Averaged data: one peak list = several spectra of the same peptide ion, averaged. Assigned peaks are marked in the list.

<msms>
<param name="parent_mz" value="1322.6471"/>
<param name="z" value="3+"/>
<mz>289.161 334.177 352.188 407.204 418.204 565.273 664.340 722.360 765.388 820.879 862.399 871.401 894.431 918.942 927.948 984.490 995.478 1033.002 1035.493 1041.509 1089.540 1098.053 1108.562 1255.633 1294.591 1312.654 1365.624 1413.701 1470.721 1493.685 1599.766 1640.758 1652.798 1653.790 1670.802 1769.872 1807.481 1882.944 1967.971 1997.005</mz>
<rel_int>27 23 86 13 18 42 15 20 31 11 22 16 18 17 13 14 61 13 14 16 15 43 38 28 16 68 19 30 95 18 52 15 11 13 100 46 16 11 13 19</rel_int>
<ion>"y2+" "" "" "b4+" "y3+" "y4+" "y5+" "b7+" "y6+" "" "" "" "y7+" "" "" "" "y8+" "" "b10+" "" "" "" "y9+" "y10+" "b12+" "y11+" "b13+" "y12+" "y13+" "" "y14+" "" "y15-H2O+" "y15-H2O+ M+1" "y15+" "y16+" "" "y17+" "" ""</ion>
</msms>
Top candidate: TAPHPAFPTDMQAQ(+0.98)FTLLN(+0.98)LVAEGTGFITETVFENR (very high)
PTMs: deamidation on Q14 and deamidation on N19
Calculated monoisotopic mass: 3964.9193 Da
Order taken from the database: T1-H4, P5-F7, P8-D10, M11-Q12, Q14-N19, N35-R36

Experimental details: The sample originates from Escherichia coli. The method of fragmentation was HCD.